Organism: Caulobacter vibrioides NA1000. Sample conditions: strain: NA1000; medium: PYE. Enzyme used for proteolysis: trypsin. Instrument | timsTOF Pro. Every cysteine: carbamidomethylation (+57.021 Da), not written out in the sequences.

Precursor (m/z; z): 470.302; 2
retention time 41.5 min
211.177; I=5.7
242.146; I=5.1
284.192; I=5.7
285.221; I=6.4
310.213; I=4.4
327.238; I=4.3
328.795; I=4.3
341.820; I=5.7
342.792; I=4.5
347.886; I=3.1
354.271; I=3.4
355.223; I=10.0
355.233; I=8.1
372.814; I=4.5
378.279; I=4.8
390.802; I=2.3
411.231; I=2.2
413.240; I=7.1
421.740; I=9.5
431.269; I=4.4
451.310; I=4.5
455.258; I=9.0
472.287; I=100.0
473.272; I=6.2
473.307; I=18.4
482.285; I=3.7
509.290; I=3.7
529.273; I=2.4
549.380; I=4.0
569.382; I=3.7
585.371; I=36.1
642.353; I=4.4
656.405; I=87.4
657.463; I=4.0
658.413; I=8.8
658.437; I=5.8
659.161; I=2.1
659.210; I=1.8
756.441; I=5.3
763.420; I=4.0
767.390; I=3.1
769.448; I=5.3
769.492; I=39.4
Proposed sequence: IGLISAPLR
Conf.: 0.65
Runners-up: something else, probability 0.35
Fragment assignments:
656.405 y6
769.492 y7
284.192 b3